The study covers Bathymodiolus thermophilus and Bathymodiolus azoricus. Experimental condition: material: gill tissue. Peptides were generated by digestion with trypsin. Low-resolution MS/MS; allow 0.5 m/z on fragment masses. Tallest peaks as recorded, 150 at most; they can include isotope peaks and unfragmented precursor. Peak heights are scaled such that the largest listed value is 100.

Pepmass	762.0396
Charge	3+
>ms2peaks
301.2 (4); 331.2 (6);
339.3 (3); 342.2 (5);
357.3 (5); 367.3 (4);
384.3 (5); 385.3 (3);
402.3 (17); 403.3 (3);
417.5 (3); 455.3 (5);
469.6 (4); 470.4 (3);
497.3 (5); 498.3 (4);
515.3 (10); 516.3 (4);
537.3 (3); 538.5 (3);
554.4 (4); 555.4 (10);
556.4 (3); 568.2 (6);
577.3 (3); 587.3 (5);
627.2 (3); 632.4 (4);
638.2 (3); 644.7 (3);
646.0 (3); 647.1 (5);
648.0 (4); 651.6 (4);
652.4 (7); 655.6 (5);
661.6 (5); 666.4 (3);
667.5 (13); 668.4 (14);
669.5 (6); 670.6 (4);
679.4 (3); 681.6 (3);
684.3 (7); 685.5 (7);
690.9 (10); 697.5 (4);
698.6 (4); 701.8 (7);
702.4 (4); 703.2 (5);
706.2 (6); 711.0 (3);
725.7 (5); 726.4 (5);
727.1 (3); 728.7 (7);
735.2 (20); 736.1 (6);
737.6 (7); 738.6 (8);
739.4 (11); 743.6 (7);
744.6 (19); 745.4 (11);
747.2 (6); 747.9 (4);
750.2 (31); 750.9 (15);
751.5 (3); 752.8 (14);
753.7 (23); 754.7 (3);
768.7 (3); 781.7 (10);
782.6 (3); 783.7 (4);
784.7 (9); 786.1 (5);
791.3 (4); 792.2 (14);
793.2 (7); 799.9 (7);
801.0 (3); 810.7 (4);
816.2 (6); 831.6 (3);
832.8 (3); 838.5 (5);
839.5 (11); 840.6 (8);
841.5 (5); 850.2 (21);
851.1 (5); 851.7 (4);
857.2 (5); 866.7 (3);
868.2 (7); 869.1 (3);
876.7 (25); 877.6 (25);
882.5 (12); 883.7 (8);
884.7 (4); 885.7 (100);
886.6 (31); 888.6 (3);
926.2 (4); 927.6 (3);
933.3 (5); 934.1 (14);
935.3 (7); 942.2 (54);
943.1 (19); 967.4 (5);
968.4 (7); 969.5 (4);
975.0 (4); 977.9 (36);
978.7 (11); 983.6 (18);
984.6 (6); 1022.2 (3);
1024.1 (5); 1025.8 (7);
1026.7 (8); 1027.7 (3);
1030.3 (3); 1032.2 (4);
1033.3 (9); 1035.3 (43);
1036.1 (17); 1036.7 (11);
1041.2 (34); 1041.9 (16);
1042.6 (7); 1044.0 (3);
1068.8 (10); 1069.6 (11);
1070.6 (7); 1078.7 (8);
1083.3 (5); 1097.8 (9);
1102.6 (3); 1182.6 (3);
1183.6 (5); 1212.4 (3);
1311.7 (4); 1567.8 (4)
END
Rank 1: TNDAIADDEKNNTTLIHVN(deam)GK, 90%
PTMs: deamidation on N19 | Theoretical neutral mass: 2283.0979 Da | Explained intensity: 36% | Observed mass: 2283.097 Da
Peak identities: 331.2 b3, 402.3 b4, 403.3 b4 13C, 515.3 b5, 516.3 b5 13C, 555.4 y5, 556.4 y5 13C, 668.4 y6, 669.5 y6 13C, 735.2 y13++, 781.7 y7, 782.6 y7 13C, 850.2 y15++, 882.5 y8, 883.7 y8 13C, 885.7 y16++, 934.1 b17++, 942.2 y17++, 977.9 y18++, 983.6 y9 or b18++, 1035.3 y19++, 1041.2 b19++, 1069.6 b20++, 1097.8 y10